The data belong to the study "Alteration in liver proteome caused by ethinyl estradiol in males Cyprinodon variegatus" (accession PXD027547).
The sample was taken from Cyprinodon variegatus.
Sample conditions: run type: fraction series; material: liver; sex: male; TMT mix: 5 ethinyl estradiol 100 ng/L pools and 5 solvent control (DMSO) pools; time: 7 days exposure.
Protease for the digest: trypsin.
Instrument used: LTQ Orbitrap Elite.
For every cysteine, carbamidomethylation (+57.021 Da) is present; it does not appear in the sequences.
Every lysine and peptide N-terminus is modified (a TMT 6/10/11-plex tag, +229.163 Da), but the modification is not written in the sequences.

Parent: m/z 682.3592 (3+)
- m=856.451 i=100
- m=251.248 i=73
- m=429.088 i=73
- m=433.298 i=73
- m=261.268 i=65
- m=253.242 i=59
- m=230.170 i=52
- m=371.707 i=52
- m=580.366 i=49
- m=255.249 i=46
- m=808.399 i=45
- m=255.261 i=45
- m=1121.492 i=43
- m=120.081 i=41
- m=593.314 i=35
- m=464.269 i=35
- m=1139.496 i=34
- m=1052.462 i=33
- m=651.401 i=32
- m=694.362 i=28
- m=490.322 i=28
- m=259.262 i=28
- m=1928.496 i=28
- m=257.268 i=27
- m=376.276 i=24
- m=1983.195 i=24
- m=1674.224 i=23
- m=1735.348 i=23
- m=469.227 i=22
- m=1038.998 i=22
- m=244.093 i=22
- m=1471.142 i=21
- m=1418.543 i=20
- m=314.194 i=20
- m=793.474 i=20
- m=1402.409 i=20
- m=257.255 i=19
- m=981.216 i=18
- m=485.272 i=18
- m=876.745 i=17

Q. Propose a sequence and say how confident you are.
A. SFETNEDSLAAAFGK [0.99]

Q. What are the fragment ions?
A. {"y(1)": 376.276, "y(2)": 433.298, "y(3)": 580.366, "y(4)": 651.401, "y(6)": 793.474, "b(2)": 464.269, "b(3)": 593.314, "b(4)": 694.362, "b(5)": 808.399, "b(7)": 1052.462, "b(8)": 1139.496, "b(8)-18": 1121.492, "imm F": 120.081, "cleaved tag": 230.170}

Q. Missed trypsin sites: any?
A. None.

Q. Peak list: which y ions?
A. y1, y2, y3, y4 and y6.

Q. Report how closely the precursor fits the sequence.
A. Calculated m/z 682.3579 implies an error of +1.9 ppm.